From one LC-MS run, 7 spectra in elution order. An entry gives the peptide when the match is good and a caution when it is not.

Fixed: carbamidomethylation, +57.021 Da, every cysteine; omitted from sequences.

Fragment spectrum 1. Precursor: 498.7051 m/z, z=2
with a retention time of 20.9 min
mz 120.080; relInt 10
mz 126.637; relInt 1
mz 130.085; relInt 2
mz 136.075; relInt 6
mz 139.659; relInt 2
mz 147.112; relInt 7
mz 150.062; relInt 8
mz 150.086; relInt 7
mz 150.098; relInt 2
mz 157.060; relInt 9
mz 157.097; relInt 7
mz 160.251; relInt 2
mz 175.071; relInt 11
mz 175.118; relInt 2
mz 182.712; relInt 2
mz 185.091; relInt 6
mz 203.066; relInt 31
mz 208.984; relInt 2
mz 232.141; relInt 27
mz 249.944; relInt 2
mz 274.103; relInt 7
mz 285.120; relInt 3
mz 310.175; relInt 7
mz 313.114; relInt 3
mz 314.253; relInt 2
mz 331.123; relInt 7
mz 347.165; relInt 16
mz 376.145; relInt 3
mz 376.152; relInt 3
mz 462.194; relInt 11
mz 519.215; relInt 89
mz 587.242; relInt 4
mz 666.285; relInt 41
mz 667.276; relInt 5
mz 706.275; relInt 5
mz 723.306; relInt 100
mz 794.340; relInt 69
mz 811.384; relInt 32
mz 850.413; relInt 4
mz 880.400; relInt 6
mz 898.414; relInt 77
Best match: SDAGFGDDGR - near certain
Formula: C39H57N13O18 | Bonds covered: 8 of 9 | Stretches of unproven order: S1-D2
Explained peaks:
175.118	y(1)
232.141	y(2)
347.165	y(3)
462.194	y(4)
519.215	y(5)
666.285	y(6)
723.306	y(7)
794.340	y(8)
203.066	b(2)
274.103	b(3)
331.123	b(4)
706.275	y(7)-NH3
313.114	b(4)-H2O
175.071	a(2)
120.080	Imm-F

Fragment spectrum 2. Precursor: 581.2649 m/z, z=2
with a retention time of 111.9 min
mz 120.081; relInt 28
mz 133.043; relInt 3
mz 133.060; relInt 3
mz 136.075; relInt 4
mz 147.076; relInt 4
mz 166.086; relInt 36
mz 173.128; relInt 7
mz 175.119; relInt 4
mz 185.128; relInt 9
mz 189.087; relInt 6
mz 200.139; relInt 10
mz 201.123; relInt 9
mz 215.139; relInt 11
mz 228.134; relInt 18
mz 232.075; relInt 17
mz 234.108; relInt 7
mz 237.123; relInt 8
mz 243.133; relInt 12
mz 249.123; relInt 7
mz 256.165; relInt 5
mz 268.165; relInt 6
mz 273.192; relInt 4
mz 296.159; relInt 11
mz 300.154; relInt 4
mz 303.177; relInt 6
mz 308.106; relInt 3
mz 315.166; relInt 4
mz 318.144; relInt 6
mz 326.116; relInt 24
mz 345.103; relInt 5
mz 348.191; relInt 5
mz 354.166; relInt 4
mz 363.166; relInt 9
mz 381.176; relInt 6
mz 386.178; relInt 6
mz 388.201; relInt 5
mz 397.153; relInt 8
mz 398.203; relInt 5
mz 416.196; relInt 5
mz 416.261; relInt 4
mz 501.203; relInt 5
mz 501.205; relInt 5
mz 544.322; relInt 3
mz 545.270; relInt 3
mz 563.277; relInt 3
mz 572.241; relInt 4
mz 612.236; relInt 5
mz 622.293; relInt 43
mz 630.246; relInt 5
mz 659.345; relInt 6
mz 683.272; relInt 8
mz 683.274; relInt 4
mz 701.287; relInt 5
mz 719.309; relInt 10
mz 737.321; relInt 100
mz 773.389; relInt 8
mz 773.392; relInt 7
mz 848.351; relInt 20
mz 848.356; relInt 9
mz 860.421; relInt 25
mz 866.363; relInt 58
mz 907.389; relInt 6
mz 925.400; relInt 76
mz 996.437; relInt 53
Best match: GDQSNDQLQR isolated at M+1 - likely; or GDQ(deam)SNDQLQR - long shot
Deamidation and a 13C precursor both add about 1 Da.
From protein: Threonine--tRNA ligase (thrS, A0A0V8RQW8) | Organism: Schaalia odontolytica
Explained peaks for the leading candidate:
175.119	y(1)
303.177	y(2)
416.261	y(3)
544.322	y(4)
659.345	y(5)
773.389	y(6)
860.421	y(7)

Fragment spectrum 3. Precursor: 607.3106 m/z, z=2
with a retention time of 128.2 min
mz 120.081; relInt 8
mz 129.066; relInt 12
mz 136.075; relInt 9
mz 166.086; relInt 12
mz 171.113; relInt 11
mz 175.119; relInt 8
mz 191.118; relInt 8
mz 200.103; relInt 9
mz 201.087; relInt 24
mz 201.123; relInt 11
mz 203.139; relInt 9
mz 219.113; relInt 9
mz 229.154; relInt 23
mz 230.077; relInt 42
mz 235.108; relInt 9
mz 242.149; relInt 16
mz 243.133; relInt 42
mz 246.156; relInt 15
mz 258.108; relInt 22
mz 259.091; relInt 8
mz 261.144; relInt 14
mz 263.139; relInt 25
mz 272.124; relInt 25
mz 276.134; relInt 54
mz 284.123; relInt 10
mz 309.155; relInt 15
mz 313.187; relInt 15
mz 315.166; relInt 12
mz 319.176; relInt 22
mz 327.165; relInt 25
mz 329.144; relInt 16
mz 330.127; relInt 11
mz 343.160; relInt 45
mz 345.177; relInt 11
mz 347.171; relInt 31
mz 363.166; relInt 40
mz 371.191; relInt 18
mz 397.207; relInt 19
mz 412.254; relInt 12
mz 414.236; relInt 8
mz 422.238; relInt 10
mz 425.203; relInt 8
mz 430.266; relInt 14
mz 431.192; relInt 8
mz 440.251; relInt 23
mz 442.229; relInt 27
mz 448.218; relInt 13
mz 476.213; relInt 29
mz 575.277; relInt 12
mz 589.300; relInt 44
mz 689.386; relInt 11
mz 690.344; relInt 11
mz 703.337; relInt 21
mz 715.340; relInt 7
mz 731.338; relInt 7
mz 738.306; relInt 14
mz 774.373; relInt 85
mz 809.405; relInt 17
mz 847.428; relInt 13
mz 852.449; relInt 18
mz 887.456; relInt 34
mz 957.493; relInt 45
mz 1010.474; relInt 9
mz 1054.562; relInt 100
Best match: GTPPAVVETDAR isolated at M+1 - very likely
Formula: C51H85N15O19 | Bonds covered: 6 of 11 | Stretches of unproven order: G1-T2, P4-V6, V7-T9
Explained peaks:
175.119	y(1)
246.156	y(2)
690.344	y(6)
957.493	y(9)
1054.562	y(10)
852.449	b(9)

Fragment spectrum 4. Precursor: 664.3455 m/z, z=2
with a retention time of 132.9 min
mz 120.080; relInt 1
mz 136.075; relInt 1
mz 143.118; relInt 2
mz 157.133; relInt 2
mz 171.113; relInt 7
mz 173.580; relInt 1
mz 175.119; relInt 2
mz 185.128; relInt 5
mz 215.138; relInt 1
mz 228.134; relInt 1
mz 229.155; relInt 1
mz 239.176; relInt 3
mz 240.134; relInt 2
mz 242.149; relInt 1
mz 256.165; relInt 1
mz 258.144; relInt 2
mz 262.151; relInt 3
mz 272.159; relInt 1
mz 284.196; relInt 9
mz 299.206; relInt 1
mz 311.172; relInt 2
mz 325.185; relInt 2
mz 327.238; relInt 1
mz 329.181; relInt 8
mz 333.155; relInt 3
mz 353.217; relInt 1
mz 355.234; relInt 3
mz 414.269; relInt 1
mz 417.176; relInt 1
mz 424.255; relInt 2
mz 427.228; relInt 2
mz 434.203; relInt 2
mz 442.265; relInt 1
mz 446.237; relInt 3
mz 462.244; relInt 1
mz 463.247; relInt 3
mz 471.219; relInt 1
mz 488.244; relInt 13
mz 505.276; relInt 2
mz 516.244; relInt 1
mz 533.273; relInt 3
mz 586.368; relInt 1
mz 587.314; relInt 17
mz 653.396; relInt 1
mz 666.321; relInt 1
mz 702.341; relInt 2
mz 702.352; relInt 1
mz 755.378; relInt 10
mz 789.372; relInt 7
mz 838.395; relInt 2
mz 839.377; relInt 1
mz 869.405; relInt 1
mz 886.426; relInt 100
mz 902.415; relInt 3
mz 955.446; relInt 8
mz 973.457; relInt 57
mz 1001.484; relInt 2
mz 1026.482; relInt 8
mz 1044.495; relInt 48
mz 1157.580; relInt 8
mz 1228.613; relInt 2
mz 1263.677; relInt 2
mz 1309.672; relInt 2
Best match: VGAVVM(ox)PGGGSQPR - toss-up; or VAGVVM(ox)PGGGSQPR - long shot
The peaks leave doubt about the order of one residue pair.
Explained peaks for the leading candidate:
175.119	y(1)
755.378	y(8)
902.415	y(9)
1001.484	y(10)
1228.613	y(13)
228.134	b(3)

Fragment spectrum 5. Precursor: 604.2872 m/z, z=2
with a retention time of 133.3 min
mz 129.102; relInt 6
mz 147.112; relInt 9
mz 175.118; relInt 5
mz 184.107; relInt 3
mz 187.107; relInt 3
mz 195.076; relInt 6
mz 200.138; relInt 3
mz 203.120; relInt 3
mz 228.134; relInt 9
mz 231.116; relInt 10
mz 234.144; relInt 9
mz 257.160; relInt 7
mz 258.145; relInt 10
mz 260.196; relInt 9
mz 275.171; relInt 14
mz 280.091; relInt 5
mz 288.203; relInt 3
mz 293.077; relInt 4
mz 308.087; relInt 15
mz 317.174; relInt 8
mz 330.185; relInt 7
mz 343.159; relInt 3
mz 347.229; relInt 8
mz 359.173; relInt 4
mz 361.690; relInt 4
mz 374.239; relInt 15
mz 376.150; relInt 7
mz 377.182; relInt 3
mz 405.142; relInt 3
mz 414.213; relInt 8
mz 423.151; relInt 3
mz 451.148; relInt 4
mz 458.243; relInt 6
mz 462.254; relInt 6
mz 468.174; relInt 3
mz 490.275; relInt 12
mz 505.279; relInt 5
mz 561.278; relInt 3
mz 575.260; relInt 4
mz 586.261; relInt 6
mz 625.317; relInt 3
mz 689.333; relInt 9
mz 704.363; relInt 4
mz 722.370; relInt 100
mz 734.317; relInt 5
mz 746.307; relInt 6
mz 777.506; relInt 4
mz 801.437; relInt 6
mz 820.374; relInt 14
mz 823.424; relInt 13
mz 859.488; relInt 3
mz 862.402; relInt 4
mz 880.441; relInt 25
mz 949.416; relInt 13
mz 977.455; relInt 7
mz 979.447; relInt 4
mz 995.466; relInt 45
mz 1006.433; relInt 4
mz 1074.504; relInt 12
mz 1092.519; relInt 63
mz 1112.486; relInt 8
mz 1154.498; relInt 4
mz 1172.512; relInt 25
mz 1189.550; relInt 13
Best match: NPDGTPYDLSK isolated at M+1 - near certain
Formula: C52H79N13O20 | Bonds covered: 10 of 10 | Stretches of unproven order: none
Explained peaks:
147.112	y(1)
234.144	y(2)
347.229	y(3)
462.254	y(4)
625.317	y(5)
722.370	y(6)
361.690	y(6)++
823.424	y(7)
880.441	y(8)
995.466	y(9)
1092.519	y(10)
129.102	y(1)-H2O
704.363	y(6)-H2O
977.455	y(9)-H2O
1074.504	y(10)-H2O
195.076	b(2)-NH3
468.174	b(5)-NH3
184.107	a(2)
376.150	internal PYD

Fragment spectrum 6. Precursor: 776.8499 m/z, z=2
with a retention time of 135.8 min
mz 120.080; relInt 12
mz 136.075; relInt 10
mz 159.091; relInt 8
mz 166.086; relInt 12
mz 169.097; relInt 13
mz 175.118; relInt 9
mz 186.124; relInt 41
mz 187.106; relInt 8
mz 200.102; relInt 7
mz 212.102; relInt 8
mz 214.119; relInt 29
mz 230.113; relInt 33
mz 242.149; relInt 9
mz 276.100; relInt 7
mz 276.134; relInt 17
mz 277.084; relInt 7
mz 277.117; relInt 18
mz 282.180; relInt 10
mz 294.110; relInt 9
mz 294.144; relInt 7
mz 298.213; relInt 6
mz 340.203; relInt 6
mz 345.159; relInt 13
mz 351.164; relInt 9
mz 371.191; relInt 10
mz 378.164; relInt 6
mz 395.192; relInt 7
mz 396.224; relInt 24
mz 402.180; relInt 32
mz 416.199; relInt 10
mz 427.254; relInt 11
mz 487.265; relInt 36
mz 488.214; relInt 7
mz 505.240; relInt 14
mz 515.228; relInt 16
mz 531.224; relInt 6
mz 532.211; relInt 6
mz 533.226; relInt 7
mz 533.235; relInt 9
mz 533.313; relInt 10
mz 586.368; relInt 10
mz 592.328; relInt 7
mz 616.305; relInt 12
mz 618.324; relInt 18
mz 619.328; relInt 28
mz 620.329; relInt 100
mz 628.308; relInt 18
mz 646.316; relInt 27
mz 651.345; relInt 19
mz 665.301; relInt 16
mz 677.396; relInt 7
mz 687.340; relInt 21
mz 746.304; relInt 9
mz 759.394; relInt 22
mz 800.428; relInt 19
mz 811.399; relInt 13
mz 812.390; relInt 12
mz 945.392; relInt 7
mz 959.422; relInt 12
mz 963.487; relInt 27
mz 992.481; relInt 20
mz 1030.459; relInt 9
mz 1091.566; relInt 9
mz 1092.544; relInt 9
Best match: TDDEEYLAEPSQR - very likely
Formula: C64H97N17O28 | Bonds covered: 7 of 12 | Stretches of unproven order: T1-E4, P10-Q12
Explained peaks:
175.118	y(1)
487.265	y(4)
616.305	y(5)
687.340	y(6)
800.428	y(7)
963.487	y(8)
1092.544	y(9)
136.075	Imm-Y

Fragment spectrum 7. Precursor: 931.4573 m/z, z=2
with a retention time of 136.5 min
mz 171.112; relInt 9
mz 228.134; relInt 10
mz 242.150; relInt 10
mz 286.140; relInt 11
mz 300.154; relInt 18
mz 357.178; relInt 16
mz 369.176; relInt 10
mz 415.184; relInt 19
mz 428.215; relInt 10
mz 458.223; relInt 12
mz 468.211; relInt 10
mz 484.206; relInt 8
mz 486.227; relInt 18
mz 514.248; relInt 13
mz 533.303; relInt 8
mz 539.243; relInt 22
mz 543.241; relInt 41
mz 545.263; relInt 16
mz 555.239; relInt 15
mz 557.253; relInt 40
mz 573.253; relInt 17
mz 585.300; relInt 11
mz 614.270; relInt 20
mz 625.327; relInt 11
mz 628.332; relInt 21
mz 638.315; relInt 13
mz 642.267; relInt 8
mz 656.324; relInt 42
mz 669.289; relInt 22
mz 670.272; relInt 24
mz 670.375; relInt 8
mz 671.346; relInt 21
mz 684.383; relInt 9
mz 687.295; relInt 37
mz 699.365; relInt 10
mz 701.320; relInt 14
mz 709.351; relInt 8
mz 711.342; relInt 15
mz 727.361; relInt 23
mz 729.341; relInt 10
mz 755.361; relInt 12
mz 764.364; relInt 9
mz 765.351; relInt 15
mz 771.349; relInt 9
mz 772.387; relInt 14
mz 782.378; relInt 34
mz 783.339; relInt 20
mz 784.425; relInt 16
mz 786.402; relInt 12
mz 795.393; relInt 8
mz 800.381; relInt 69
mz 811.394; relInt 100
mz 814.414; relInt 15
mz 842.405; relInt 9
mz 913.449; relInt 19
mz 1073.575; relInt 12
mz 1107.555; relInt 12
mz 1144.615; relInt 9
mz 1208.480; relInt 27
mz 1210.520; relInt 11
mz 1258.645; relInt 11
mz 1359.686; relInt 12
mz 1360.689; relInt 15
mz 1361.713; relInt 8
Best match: no confident match

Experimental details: Sampled organism(s): Schaalia odontolytica. Experimental condition: material: cell wall; medium: brain heart infusion (BHI) broth; time: 24 h growth; extract: mutanolysin-released cell wall proteins. Proteolysis was carried out with trypsin. Instrument = Orbitrap Fusion.